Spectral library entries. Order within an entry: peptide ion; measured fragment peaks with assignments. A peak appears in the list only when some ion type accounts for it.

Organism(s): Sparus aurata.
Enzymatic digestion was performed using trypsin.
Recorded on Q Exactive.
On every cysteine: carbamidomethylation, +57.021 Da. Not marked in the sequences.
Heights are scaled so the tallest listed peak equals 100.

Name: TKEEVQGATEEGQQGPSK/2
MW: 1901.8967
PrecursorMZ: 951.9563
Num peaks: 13
230.15 57 b2
359.19 26 b3
388.22 50 y4
488.23 33 b4
701.35 62 y7
843.42 38 b8
943.45 48 precursor-NH3^2+
959.44 32 y9
1060.49 53 y10
1131.53 32 y11
1188.55 100 y12
1299.58 56 y13-NH3
1316.61 83 y13
Conf.: very strong

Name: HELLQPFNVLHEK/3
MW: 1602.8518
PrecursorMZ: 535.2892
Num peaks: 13
120.08 100 imm. F
129.10 51 y1-H2O
130.09 31 y1-NH3
147.11 50 y1
267.11 62 b2
362.18 30 b3-H2O
380.19 75 b3
413.21 44 y3
493.27 79 b4
526.30 29 y4
621.33 95 b5
739.41 52 y6
983.52 31 y8
Conf.: very strong

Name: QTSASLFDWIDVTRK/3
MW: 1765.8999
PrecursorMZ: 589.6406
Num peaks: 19
129.10 30 y1-H2O
130.09 12 y1-NH3
131.08 12 int. SA-CO
147.11 18 y1
159.08 11 int. SA
159.09 85 imm. W
173.13 32 int. SL-CO
201.12 25 int. SL
263.10 11 int. FD
404.26 14 y3
503.33 32 y4
570.28 15 b6-H2O
618.35 100 y5
690.37 15 y11^2+
731.44 78 y6
832.38 35 b8-H2O
917.51 31 y7
1032.54 36 y8
1179.61 18 y9
Conf.: very strong